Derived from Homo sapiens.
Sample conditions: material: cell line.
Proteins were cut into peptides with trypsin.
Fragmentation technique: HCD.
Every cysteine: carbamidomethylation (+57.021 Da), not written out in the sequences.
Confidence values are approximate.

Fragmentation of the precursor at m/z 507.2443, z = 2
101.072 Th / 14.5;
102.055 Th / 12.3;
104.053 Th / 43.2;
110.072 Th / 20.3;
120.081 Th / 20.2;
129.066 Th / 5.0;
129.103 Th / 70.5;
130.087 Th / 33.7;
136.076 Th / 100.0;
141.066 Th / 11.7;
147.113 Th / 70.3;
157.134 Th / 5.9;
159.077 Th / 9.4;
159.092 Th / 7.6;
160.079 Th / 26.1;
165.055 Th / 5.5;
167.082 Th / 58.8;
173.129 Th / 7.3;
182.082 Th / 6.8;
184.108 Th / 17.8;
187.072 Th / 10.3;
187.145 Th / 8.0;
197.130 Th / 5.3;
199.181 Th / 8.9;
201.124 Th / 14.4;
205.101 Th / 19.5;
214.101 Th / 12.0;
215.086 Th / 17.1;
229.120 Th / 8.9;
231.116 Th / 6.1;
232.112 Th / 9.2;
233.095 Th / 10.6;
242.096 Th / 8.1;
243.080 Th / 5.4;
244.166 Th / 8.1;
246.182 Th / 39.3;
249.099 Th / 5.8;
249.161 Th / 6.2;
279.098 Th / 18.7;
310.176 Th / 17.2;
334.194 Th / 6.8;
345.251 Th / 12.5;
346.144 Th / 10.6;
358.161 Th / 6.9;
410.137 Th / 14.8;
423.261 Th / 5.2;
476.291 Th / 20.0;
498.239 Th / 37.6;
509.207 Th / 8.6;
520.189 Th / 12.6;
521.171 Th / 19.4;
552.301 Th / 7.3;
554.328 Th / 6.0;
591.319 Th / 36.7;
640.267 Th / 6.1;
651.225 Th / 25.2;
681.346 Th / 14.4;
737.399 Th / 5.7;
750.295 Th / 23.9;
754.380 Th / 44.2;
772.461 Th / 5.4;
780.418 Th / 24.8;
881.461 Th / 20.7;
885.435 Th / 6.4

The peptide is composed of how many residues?
8 residues in total.

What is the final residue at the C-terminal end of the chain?
Lysine (K).

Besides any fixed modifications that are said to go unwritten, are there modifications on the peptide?
No, there is none to report.

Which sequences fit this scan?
{"QMYDMVVK": "99%"}

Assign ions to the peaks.
101.072 (a1), 104.053 (immonium M), 129.103 (y1-H2O), 130.087 (y1-NH3), 136.076 (immonium Y), 147.113 (y1), 231.116 (int. MV), 232.112 (a2), 242.096 (b2-H2O), 243.080 (b2-NH3), 246.182 (y2), 279.098 (int. YD), 345.251 (y3), 346.144 (int. DMV), 410.137 (int. MYD), 476.291 (y4), 498.239 (precursor-H2O++), 509.207 (int. YDMV), 520.189 (b4-H2O), 521.171 (b4-NH3), 591.319 (y5), 651.225 (b5-H2O), 750.295 (b6-H2O), 754.380 (y6)

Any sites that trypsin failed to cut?
None present.

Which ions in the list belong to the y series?
y1, y2, y3, y4, y5 and y6.

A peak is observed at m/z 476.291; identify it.
m/z 476.291 is y4: the last 4 residues (MVVK), charge 1+.